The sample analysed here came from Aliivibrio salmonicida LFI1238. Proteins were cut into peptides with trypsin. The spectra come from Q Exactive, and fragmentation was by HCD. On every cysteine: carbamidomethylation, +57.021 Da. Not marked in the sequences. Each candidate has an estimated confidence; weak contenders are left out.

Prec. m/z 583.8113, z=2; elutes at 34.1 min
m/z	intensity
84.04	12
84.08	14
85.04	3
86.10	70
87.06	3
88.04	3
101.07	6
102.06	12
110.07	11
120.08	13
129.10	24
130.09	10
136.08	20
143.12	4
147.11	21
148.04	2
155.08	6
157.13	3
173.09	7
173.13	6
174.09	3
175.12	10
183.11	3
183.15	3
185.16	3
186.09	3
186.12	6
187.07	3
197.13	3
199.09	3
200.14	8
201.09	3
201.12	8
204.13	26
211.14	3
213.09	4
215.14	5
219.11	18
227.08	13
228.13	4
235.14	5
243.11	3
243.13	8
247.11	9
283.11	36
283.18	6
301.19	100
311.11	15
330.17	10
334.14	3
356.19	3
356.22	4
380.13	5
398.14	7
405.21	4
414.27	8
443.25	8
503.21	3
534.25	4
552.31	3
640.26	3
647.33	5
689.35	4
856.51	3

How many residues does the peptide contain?
10 residues long.

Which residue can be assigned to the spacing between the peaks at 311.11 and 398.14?
The interval measures 87.03 and matches serine (S), residue mass 87.03.

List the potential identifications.
M[Oxidation]YSLEIIPGK
Match probability: 99%

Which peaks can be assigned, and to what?
| m/z | ion |
|---|---|
| 147.11 | y1 |
| 204.13 | y2 |
| 301.19 | y3 |
| 414.27 | y4 |
| 856.51 | y8 |
| 311.11 | b2 |
| 398.14 | b3 |
| 640.26 | b5 |
| 129.10 | y1-H2O |
| 130.09 | y1-NH3 |
| 186.12 | y2-H2O |
| 283.18 | y3-H2O |
| 247.11 | b2-CH4SO |
| 334.14 | b3-CH4SO |
| 380.13 | b3-H2O |
| 689.35 | b6-CH4SO |
| 283.11 | a2 |
| 155.08 | int. PG |
| 173.13 | int. SL-CO |
| 183.11 | int. SL-H2O |
| 183.15 | int. IP-CO |
| 201.12 | int. SL |
| 211.14 | int. IP |
| 215.14 | int. LE-CO |
| 243.13 | int. LE |
| 330.17 | int. SLE |
| 356.22 | int. LEI |
| 443.25 | int. SLEI |
| 84.04 | imm. E-H2O |
| 84.08 | imm. K-NH3 |
| 86.10 | imm. L/I |
| 102.06 | imm. E |
| 136.08 | imm. Y |

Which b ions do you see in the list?
b2, b3 and b5.